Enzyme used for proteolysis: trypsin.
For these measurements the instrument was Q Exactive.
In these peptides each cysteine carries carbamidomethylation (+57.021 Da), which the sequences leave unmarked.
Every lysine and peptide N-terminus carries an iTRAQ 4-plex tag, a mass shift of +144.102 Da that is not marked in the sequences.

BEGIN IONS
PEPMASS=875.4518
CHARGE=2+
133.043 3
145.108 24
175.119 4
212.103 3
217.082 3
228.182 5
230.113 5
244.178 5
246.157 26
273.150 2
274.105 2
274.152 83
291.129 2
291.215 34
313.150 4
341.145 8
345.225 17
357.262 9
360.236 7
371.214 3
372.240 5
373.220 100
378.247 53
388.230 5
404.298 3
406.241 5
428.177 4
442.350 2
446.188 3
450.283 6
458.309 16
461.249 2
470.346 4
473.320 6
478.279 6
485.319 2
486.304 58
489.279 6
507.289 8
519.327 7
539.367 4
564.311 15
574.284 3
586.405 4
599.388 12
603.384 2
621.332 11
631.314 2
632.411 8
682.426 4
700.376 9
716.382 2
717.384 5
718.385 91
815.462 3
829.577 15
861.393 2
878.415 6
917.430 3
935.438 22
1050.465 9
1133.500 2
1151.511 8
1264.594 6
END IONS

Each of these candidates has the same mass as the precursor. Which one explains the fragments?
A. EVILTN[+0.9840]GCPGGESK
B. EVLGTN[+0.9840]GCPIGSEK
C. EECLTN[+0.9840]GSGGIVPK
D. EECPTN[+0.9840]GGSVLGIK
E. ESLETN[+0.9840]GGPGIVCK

Answer: A
Matched b and y ions: 16 for A, 7 for B, 2 for C, 3 for D and 2 for E.

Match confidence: very strong, 99%
Identified fragments: b2 (373.220), y6 (718.385), b1 (274.152), b3 (486.304), y2 (378.247), y1 (291.215), a1 (246.157), cleaved tag (145.108), y8 (935.438), a2 (345.225), a3 (458.309), y4 (564.311), b4 (599.388), y5 (621.332), y6-18 (700.376), y9 (1050.465), internal-PGGE (341.145), y10 (1151.511), y3 (507.289), y2-18 (360.236), y11 (1264.594), y7 (878.415), y3-18 (489.279), internal-PGGES (428.177), b5-18 (682.426), internal-PGG (212.103), Imm-C(cam) (133.043), internal-TN[+0.9840] (217.082), b6 (815.462), y8-18 (917.430), y7-17 (861.393), y10-18 (1133.500), internal-TN[+0.9840]G (274.105)